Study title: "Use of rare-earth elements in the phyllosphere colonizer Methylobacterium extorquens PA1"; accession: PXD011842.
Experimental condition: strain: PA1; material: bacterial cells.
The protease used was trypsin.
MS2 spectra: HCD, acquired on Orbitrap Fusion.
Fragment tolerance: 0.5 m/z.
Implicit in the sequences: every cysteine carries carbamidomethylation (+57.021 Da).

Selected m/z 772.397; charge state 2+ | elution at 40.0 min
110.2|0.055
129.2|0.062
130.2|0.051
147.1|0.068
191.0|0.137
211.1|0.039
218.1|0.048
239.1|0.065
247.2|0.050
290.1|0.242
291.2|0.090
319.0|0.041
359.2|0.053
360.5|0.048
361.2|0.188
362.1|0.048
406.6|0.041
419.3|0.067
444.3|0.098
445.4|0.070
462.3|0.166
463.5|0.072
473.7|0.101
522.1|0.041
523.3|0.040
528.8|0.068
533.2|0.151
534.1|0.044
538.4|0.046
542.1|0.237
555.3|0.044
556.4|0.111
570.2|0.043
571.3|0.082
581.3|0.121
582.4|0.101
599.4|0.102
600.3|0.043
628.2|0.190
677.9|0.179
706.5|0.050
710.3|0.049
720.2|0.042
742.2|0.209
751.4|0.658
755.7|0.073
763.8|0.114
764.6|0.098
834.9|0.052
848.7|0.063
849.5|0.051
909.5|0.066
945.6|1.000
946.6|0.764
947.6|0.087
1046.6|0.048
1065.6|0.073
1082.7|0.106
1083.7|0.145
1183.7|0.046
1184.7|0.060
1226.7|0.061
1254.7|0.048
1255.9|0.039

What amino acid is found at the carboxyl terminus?
It is lysine (K).

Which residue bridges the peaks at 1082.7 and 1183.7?
The match is threonine (T): gap 101.0, residue mass 101.0.

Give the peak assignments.
147.1: y1 +K
218.1: y2 +A
706.5: y8
848.7: y10 +AA
945.6: y11 +P
473.7: y11^2
1082.7: y12 +H
542.1: y12^2
1183.7: y13 +T
1254.7: y14 +A
628.2: y14^2
191.0: b1 +(+43.01)-F
290.1: b2 +V
361.2: b3 +A
462.3: b4 +T
599.4: b5 +H
909.5: b9
129.2: y1-H2O
1065.6: y12-NH3
444.3: b4-H2O
581.3: b5-H2O
571.3: a5
763.8: parent-H2O^2
110.2: H immonium
362.1: b3 iso1
600.3: b5 iso1
946.6: y11 iso1
1255.9: y14 iso1

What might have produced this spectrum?
(+43.01)-FVATHPAAATAGSTAK [0.85] / something else [0.15]

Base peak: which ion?
The signal at m/z 945.6 is annotated y11: the last 11 residues (PAAATAGSTAK), charge 1+.